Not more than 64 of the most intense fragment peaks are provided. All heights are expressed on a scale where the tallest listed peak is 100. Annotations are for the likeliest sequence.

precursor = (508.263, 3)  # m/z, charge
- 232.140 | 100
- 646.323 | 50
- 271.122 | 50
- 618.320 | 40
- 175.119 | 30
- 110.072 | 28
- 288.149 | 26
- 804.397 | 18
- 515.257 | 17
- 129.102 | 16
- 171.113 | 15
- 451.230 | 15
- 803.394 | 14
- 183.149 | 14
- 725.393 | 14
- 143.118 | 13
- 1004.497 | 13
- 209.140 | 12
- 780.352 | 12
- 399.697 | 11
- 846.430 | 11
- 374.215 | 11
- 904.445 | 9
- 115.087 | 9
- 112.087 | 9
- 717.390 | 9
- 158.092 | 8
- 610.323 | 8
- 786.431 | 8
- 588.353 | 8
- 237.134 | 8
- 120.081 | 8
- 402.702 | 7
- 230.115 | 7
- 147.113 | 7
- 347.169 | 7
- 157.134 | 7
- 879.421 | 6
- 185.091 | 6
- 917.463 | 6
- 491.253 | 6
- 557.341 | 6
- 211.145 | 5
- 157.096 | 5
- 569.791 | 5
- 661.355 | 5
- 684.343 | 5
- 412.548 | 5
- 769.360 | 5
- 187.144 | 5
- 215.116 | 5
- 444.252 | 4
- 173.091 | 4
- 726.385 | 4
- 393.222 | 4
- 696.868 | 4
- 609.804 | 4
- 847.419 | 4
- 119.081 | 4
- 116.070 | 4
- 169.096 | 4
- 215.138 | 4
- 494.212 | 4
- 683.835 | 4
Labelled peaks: 112.09 (immonium R-NH3), 158.09 (y1-NH3), 169.10 (internal PA), 175.12 (y1), 183.15 (internal PL-CO), 211.15 (internal PL), 215.12 (y2-NH3), 232.14 (y2), 271.12 (b2-NH3), 288.15 (b2), 347.17 (y3), 399.70 (b6++), 412.55 (y11+++), 515.26 (y5), 569.79 (y10++), 609.80 (y11-NH3++), 618.32 (y11++), 646.32 (b11++), 725.39 (y7)
Peptide: MRPPC(+57.02)RPLPADGR
Probability correct: 0.99
Modified residues: carbamidomethylation on C5; Calculated mass: 1521.7657 Da; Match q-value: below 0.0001; Protein: Cysteine synthase (MXAN_0992, Q1DDM0); Location: 1-13; Taxon: Myxococcus xanthus; Observed mass: 1521.767 Da
Probable co-eluting peptide: VAEETLGAAR [z=2] - 171.11 (b2), 374.22 (y4), 717.39 (y7), 846.43 (y8), 917.46 (y9)

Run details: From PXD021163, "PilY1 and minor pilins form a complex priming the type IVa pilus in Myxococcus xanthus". The specimen is from Myxococcus xanthus DK 1622. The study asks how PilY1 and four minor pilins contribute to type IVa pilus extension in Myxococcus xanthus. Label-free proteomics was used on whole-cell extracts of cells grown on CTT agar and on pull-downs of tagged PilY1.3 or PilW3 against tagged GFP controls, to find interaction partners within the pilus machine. Cells lysed in 2% SLS at 95 °C, reduced (TCEP), alkylated (iodoacetamide), acetone precipitated, trypsin digested, C18 desalted; nanoLC C18 120 min gradient on Q Exactive Plus, data-dependent MS/MS, label-free quantification (iBAQ). Conditions of this sample: strain: DK1622 derivative. enzyme=trypsin.